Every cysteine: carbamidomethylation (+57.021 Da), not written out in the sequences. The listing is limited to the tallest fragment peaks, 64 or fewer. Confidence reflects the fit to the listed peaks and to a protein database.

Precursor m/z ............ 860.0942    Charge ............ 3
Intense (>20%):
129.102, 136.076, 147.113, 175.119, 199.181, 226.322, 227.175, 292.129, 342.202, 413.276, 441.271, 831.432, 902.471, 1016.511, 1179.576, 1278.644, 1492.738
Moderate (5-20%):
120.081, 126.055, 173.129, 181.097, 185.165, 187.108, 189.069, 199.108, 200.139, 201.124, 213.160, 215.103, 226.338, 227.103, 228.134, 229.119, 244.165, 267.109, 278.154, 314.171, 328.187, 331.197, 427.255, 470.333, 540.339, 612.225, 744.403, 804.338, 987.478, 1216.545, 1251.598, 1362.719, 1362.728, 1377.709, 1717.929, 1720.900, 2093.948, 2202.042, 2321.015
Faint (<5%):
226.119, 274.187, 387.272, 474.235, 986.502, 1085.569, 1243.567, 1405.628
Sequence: YQLSIHETEDPNDNRYLLVMK (confidence 90%)
Modifications: none | Chemical formula: C113H176N30O37S | Backbone bonds with an ion: 6 of 20 | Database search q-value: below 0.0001 | Source protein: Sodium/potassium-transporting ATPase subunit alpha-3 (Atp1a3, P06687) | Species: Rattus norvegicus | Precursor neutral mass: 2577.261 Da | Order taken from the database: Y1-Q2, L3-I5, H6-D10, P11-L18
Interpreted peaks: 147.11 y1+ | 278.15 y2+ | 1362.72 y11+ | 987.48 y16++ | 292.13 b2+ | 1216.55 b10+ | 2202.04 b18+ | 129.10 y1-H2O+ | 474.24 b4-H2O+ | 136.08 Imm-Y

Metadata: The sample analysed here came from Rattus norvegicus. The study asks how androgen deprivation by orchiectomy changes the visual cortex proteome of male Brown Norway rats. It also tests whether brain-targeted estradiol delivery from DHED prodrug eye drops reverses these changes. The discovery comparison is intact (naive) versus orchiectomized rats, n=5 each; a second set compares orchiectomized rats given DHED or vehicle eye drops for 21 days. The sample: strain: Brown Norway; material: visual cortex; treatment: orchiectomy. Digestion was done with trypsin. The mass spectrometer used for acquisition was Orbitrap Exploris 480.